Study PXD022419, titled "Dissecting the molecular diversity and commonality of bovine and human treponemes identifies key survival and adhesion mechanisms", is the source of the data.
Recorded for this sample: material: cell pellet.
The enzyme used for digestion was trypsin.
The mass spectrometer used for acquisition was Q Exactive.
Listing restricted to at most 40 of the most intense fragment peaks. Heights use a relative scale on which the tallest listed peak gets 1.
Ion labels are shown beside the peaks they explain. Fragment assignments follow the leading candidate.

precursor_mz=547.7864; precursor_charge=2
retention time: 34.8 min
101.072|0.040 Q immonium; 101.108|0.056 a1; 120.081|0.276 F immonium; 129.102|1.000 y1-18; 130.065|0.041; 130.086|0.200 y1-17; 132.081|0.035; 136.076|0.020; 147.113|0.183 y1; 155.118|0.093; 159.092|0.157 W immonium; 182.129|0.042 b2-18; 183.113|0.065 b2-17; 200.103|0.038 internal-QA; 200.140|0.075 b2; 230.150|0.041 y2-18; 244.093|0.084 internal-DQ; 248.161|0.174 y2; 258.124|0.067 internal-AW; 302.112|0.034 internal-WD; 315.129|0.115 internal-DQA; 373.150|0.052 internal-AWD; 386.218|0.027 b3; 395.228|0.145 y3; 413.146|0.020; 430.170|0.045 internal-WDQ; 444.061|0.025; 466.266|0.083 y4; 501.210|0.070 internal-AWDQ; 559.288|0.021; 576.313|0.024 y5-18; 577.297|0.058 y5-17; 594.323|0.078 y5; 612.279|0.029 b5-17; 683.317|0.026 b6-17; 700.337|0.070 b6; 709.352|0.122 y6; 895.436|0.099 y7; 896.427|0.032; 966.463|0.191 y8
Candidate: KAWDQAFTK (confident)
Mods: none | Molecular formula: C51H75N13O14 | Calculated monoisotopic mass: 1093.5556 Da | Explained intensity: 93% | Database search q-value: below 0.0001 | Measured neutral mass: 1093.558 Da | Order taken from the database: none